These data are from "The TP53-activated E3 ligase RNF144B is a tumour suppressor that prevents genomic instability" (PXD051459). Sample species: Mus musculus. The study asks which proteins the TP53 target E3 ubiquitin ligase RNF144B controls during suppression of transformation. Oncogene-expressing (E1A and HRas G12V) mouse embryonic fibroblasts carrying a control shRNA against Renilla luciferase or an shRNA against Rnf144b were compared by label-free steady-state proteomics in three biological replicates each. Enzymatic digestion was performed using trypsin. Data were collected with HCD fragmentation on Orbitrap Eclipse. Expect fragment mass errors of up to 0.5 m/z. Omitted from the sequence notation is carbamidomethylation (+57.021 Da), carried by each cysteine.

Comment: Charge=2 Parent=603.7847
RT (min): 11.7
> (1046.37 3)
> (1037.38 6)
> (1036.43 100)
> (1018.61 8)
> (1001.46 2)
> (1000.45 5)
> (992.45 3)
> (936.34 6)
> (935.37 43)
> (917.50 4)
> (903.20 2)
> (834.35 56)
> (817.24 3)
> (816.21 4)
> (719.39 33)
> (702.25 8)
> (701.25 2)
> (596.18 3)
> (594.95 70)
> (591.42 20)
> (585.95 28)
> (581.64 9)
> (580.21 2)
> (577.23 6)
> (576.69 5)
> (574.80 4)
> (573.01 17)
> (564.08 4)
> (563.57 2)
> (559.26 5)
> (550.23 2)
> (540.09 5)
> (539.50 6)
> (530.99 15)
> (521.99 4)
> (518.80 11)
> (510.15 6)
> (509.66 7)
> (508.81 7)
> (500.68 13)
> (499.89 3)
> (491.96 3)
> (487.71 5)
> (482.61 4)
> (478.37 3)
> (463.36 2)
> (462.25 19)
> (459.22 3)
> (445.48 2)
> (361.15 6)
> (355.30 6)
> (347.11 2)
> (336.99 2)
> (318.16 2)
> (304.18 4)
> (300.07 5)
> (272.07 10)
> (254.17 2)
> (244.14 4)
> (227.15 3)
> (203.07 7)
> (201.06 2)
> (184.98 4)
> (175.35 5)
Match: AVTTDQETGER
Estimated confidence: confident
Modifications: none
Monoisotopic mass: 1205.5524 Da
Mass error: +2.0 ppm
Cleavages seen: 8 of 10
Species: Mus musculus
Observed mass: 1205.555 Da
Cleavage: one end was not made by the enzyme
Order not shown by the fragments: A1-V2, E10-R11
Ion assignments:
244.14 → a3
254.17 → b3-H2O
272.07 → b3
304.18 → y2
355.30 → b4-H2O
361.15 → y3
462.25 → y4
463.36 → y4 iso1
518.80 → y9²⁺
591.42 → y5
594.95 → p-H2O²⁺
701.25 → y6-H2O
702.25 → y6-NH3
719.39 → y6
834.35 → y7
935.37 → y8
936.34 → y8 iso1
1036.43 → y9
1037.38 → y9 iso1